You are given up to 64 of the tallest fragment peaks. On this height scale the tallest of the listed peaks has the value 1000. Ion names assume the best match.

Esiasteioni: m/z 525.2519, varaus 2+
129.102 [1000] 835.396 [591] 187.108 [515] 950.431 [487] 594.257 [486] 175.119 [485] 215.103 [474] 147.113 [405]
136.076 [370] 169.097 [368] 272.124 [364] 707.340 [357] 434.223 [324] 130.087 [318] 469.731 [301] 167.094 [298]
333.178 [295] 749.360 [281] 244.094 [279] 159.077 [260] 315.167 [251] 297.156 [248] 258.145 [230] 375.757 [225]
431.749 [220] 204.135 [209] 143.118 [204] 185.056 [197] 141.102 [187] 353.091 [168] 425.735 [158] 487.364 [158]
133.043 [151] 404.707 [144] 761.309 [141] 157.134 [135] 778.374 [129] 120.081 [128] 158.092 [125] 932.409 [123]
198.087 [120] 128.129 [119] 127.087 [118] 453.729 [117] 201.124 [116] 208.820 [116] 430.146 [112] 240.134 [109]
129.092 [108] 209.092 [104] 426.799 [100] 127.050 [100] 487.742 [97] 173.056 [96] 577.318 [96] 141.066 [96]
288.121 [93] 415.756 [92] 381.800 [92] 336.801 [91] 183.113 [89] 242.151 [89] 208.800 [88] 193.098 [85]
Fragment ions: 147.113 is y1 +K | 333.178 is y2 +E[Carbamidomethyl] | 434.223 is y3 +T | 594.257 is y4 +C[Carbamidomethyl] | 707.340 is y5 +L | 778.374 is y6 +A | 835.396 is y7 +G | 950.431 is y8 +D | 215.103 is b2 +VD | 272.124 is b3 +G | 129.102 is y1-H2O | 130.087 is y1-NH3 | 315.167 is y2-H2O | 932.409 is y8-H2O | 187.108 is a2 | 242.151 is int. GAL | 244.094 is int. DGA | 133.043 is C(cam) immonium
Potential peptides: {"VDGALC[Carbamidomethyl]TE[Carbamidomethyl]K": "75%", "another sequence or form": "25%"}

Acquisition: Protease: trypsin. Acquired on Q Exactive HF with HCD.